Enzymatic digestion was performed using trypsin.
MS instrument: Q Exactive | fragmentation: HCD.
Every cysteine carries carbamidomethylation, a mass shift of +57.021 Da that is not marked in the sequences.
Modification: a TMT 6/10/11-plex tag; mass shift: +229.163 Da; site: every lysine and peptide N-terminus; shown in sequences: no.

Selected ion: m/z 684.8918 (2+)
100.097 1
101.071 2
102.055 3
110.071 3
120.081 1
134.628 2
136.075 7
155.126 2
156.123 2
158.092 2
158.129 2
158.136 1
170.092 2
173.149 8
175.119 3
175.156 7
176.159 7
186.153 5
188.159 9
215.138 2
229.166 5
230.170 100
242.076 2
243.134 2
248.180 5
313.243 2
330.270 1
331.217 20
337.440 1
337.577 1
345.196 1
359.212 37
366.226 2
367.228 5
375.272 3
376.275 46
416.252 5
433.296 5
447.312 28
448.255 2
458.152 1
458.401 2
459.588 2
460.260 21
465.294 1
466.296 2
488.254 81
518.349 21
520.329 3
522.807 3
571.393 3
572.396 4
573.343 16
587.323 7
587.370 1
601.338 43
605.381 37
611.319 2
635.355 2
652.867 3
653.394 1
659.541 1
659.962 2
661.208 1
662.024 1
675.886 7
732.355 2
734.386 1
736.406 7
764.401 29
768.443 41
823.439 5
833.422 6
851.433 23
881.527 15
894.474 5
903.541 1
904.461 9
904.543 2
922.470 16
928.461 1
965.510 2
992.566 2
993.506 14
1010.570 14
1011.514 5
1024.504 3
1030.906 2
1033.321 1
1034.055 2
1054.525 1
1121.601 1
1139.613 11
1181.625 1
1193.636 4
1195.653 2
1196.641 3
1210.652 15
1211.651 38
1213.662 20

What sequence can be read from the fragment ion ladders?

The precursor is at m/z 684.8918, its charge is 2+, and its neutral mass is 1367.769 Da.

y ladder, read from the C-terminal end, beginning with water plus a proton (19.018):
y1 376.275: +357.257 = K(+229.16)
y2 447.312: +71.037 = A
y3 518.349: +71.037 = A
y4 605.381: +87.032 = S
y5 768.443: +163.062 = Y
y6 881.527: +113.084 = L/I
y7 1010.570: +129.043 = E
Spacing between the final y ion and MH+: 358.21 = E with the terminal +229.16

b series | from N-terminus | start H+ (1.007):
b1 359.212: +358.205 = E with the terminal +229.16
b2 488.254: +129.042 = E
b3 601.338: +113.084 = L/I
b4 764.401: +163.063 = Y
b5 851.433: +87.032 = S
b6 922.470: +71.037 = A
b7 993.506: +71.036 = A
From the end of the b ladder to the whole peptide (MH+, less water): 357.26 = K(+229.16)

The matched peptide reads EEIYSAAK and has a calculated mass of 1367.770 Da. The steps do not tell L from I, so the letters chosen there are not shown by the ladders.

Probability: 99%
Ions assigned:
m/z 376.275: y1
m/z 447.312: y2
m/z 518.349: y3
m/z 605.381: y4
m/z 768.443: y5
m/z 881.527: y6
m/z 1010.570: y7
m/z 359.212: b1
m/z 488.254: b2
m/z 601.338: b3
m/z 764.401: b4
m/z 851.433: b5
m/z 922.470: b6
m/z 993.506: b7
m/z 587.370: y4-H2O
m/z 992.566: y7-H2O
m/z 833.422: b5-H2O
m/z 904.461: b6-H2O
m/z 331.217: a1
m/z 460.260: a2
m/z 573.343: a3
m/z 736.406: a4
m/z 823.439: a5
m/z 894.474: a6
m/z 965.510: a7
m/z 675.886: precursor-H2O^2+
m/z 215.138: internal EI-CO
m/z 243.134: internal EI
m/z 102.055: imm. E
m/z 136.075: imm. Y
m/z 230.170: cleaved tag